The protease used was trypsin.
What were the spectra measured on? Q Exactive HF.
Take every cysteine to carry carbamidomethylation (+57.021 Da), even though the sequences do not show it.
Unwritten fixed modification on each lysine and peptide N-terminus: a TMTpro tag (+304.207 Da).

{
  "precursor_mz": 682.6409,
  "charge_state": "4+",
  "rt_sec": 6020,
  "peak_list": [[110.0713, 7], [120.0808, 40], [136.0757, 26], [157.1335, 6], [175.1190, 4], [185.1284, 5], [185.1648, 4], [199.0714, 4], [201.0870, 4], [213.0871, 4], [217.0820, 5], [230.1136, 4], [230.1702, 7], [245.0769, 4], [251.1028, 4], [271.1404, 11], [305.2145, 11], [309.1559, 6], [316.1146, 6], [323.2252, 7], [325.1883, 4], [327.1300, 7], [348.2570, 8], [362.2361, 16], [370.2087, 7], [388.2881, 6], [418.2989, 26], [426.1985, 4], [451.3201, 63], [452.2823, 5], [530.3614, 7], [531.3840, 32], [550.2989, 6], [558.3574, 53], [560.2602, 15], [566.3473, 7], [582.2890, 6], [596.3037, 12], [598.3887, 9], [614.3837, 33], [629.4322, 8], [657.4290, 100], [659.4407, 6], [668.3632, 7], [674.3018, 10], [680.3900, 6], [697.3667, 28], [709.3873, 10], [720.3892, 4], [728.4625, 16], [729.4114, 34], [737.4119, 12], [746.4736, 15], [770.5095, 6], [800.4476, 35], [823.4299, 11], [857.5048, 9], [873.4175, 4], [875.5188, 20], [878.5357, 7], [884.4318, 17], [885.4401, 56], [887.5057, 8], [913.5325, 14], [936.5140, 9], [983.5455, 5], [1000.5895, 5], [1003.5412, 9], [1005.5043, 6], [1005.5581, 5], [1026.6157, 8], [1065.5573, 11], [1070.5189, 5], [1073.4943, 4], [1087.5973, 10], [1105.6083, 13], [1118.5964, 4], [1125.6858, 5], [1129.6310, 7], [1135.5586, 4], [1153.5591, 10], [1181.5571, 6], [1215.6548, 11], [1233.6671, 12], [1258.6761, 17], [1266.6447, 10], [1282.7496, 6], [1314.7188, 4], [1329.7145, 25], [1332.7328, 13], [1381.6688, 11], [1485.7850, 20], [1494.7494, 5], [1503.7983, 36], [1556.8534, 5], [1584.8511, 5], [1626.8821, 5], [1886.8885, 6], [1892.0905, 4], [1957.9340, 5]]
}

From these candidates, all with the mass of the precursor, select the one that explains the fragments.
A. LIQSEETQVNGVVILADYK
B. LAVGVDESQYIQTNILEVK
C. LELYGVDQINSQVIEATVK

Selected: A, LIQSEETQVNGVVILADYK. b and y ion matches: 16 for A, 2 for B and 2 for C.

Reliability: very high, 99%
Fragment assignments: y1 451.32; b11 1503.80; y4 800.45; y3 729.41; y2 614.38; b2 531.38; b1 418.30; Y immonium 136.08; b5 875.52; b11-H2O 1485.79; b4-H2O 728.46; b4 746.47; y5 913.53; b7 1105.61; b9 1332.73; b8 1233.67; cleaved tag 305.21; internal VNG 271.14; b8-H2O 1215.65; b7-H2O 1087.60; b5-H2O 857.50; y6 1026.62; internal VNGV 370.21; b3 659.44; y7 1125.69; b12-H2O 1584.85; b9-H2O 1314.72